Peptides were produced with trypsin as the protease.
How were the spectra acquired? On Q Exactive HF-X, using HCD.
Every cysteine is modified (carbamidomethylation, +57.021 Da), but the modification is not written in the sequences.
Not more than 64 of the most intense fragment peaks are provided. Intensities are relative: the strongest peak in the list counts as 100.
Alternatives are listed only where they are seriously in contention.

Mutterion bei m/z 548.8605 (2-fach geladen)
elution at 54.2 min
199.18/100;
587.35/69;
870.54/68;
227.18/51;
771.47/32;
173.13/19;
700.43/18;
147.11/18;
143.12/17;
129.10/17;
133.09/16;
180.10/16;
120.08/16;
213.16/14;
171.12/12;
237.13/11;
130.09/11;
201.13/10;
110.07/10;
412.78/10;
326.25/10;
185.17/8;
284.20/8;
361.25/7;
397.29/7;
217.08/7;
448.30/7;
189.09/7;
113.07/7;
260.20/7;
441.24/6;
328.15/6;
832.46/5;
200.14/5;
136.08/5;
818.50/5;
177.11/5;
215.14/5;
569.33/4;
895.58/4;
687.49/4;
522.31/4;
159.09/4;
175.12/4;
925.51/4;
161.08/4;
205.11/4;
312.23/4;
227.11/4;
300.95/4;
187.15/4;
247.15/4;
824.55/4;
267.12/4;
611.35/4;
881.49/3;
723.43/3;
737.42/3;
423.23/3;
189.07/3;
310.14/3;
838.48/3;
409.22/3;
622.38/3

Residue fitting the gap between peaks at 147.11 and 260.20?
Here the gap is 113.09, a match for leucine or isoleucine (L/I) with its residue mass of 113.08.

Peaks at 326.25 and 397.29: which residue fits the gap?
Measured gap 71.04 versus residue mass 71.04: a match to alanine (A).

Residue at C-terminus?
That is lysine (K).

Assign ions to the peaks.
129.10 [y1-H2O], 130.09 [y1-NH3], 143.12 [internal VA-CO], 147.11 [y1], 171.12 [internal VA], 185.17 [internal IV-CO], 187.15 [internal TL-CO], 199.18 [a2], 213.16 [internal IV], 215.14 [internal TL], 227.11 [internal PE], 227.18 [b2], 260.20 [y2], 284.20 [internal IVA], 310.14 [internal PET-H2O], 326.25 [b3], 328.15 [internal PET], 361.25 [y3], 397.29 [b4], 441.24 [internal IPET], 569.33 [y5-H2O], 587.35 [y5], 700.43 [y6], 771.47 [y7], 870.54 [y8]

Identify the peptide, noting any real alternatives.
LIVAIPETLK
Match confidence: confident

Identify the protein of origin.
Guanine permease (CKN69_08545, A0A7Z8CZV6, Carnobacterium divergens), residues 120 to 129.

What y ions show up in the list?
y1, y2, y3, y5, y6, y7 and y8.

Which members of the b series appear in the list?
b2, b3 and b4.